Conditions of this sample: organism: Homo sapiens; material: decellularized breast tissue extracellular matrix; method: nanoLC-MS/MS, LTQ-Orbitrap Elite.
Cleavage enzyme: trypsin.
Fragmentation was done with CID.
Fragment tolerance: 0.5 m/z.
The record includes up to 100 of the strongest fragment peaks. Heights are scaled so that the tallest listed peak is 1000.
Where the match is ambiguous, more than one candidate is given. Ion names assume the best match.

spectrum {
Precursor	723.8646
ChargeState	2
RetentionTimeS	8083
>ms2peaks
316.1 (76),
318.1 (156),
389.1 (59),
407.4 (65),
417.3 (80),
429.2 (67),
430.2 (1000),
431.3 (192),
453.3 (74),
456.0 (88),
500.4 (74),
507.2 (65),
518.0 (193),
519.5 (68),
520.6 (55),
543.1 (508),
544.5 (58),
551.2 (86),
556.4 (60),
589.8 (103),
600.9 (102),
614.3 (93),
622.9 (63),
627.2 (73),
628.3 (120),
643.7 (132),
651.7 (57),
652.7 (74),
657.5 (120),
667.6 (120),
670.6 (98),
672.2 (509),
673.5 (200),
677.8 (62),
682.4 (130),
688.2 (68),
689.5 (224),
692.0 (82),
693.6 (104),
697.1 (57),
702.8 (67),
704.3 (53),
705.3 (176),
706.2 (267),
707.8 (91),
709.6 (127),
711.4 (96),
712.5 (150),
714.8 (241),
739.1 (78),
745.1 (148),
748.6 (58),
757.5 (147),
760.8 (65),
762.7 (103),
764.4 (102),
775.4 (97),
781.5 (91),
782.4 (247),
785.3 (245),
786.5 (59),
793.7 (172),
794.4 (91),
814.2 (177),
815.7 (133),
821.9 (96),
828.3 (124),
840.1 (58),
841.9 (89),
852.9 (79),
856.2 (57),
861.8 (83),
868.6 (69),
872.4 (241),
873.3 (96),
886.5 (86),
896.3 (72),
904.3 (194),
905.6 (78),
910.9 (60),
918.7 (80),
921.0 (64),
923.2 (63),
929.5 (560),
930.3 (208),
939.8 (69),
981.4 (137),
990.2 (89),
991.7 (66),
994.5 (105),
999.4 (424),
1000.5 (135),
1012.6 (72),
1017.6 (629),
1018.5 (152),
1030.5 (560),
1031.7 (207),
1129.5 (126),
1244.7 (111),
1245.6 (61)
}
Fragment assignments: 430.2 is y4, 543.1 is y5 +L, 672.2 is y6 +E, 785.3 is y7 +I, 872.4 is y8 +S, 929.5 is y9 +G, 1030.5 is y10 +T, 1129.5 is y11 +V, 1244.7 is y12 +D, 622.9 is y12^2, 673.5 is y13^2 +T, 318.1 is b3 +TTD, 518.0 is b5 +VT, 775.4 is b8 +GSI, 904.3 is b9 +E, 1017.6 is b10 +L, 316.1 is y3-NH3, 999.4 is b10-H2O, 389.1 is a4, 714.8 is p-H2O^2, 431.3 is y4 M+1, 786.5 is y7 M+1, 873.3 is y8 M+1, 930.3 is y9 M+1, 1000.5 is b10-H2O M+1, 1018.5 is b10 M+1, 1245.6 is y12 M+1
Assignment: TTDVTGSIELPADK
Reliability: secure, 99%
Modifications: none; Error: -7.1 ppm; Matched intensity: 50%; Bond coverage: 10 of 13; Residues whose order the peaks leave open: P11-K14